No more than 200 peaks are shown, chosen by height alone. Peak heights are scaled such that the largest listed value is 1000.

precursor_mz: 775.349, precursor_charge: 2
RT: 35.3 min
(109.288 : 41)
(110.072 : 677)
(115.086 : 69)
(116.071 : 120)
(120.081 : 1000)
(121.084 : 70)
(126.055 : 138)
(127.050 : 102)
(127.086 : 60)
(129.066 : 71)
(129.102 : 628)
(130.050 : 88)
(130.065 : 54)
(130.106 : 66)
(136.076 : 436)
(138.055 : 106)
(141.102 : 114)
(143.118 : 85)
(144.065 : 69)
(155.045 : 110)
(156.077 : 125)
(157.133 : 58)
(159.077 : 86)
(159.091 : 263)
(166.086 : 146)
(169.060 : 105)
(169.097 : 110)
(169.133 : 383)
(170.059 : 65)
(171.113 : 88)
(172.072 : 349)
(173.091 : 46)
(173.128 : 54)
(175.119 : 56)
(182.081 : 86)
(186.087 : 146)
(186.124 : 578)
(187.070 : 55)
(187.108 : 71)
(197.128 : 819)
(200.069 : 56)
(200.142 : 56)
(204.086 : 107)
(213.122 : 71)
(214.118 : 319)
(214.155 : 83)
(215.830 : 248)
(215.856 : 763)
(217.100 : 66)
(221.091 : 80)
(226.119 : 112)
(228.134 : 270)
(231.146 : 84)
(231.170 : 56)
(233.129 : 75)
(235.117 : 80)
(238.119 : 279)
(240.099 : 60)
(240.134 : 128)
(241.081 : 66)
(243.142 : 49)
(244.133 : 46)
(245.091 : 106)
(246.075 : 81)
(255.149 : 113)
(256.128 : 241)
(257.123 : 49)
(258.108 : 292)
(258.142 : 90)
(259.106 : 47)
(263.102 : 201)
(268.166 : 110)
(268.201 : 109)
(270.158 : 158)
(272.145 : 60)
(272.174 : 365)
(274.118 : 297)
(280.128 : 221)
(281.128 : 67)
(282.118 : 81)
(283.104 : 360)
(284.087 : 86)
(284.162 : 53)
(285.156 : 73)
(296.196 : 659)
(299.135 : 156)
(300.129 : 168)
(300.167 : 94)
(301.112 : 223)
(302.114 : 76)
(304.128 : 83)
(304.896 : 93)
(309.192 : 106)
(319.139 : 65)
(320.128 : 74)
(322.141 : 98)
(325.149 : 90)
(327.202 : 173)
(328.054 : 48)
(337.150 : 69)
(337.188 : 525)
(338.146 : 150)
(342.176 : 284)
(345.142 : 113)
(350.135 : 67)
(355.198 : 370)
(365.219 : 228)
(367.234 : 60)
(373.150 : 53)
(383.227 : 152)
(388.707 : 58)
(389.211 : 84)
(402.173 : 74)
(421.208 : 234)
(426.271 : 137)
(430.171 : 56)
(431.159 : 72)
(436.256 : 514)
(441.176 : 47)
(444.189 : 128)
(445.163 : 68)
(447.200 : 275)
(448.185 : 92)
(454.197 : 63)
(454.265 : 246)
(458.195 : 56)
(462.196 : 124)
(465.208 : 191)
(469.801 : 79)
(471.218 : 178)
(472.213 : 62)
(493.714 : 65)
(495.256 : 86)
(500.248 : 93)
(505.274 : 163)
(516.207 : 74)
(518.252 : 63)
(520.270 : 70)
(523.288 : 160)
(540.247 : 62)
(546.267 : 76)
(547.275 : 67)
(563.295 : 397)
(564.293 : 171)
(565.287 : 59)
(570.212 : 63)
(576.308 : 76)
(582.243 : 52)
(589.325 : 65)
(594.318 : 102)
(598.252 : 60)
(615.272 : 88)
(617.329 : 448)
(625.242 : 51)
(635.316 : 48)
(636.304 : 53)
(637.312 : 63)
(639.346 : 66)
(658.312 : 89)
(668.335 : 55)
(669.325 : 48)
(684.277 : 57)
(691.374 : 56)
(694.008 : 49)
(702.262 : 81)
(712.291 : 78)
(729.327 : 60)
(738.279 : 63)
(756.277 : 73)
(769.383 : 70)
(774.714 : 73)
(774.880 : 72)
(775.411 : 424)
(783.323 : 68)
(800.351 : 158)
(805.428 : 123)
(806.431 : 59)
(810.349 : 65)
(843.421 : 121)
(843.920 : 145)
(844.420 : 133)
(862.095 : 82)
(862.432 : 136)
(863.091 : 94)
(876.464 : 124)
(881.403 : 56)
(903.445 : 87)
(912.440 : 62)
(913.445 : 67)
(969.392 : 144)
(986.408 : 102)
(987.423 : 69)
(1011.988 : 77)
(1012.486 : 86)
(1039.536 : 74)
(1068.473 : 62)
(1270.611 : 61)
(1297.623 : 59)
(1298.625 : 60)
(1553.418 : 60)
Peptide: NVQESGNADAVQGNF
How sure: near certain, 99%
Close rivals: none in contention
Chemical formula: C63H96N20O26
Calculated monoisotopic mass: 1548.6805 Da
Matched intensity: 17%
Bond coverage: 11 of 14
Precursor neutral mass: 1548.683 Da
Stretches of unproven order: N1-V2, S5-G6, N7-A8
Peak annotations:
m/z 120.081: immonium F
m/z 121.084: immonium F iso1
m/z 166.086: y1
m/z 186.124: a2
m/z 214.118: b2
m/z 263.102: y2-17
m/z 280.128: y2
m/z 281.128: y2 iso1
m/z 319.139: y3-18
m/z 325.149: b3-17
m/z 337.150: y3
m/z 342.176: b3
m/z 447.200: y4-18
m/z 448.185: y4-17
m/z 454.197: b4-17
m/z 465.208: y4
m/z 471.218: b4
m/z 598.252: b6-17
m/z 615.272: b6
m/z 635.316: y6
m/z 712.291: b7-17
m/z 783.323: b8-17
m/z 800.351: b8
m/z 969.392: b10-17
m/z 986.408: b10

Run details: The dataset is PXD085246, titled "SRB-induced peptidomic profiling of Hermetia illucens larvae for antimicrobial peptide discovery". Taxonomy: Hermetia illucens. Conditions of this sample: material: whole larvae; time: fifth-instar larvae, 24 h after challenge; treatment: untreated control; extract: 8 M urea lysate, ultrafiltration filtrate (peptides). Digestion: none; peptides measured without protease treatment. MS instrument: Q Exactive HF-X | fragmentation: HCD.